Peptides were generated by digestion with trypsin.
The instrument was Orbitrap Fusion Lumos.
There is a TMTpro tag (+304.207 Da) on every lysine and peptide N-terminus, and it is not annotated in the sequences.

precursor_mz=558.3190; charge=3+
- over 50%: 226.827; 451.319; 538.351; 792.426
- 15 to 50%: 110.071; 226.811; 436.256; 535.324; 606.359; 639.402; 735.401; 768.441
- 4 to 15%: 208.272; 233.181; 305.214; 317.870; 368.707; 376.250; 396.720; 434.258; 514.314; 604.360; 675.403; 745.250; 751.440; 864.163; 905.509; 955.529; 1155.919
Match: MVAEGIETSK - 99%
Molecular formula: C60[13C]14H127N13[15N]4O23S
Monoisotopic mass: 1671.9363 Da
Share of listed intensity explained: 59%
Measured neutral mass: 1671.935 Da
Order not shown by the fragments: none
Fragment matches:
305.21 tag ion
436.26 b1
451.32 y1
535.32 b2
538.35 y2
606.36 b3
639.40 y3
735.40 b4
768.44 y4
792.43 b5
905.51 b6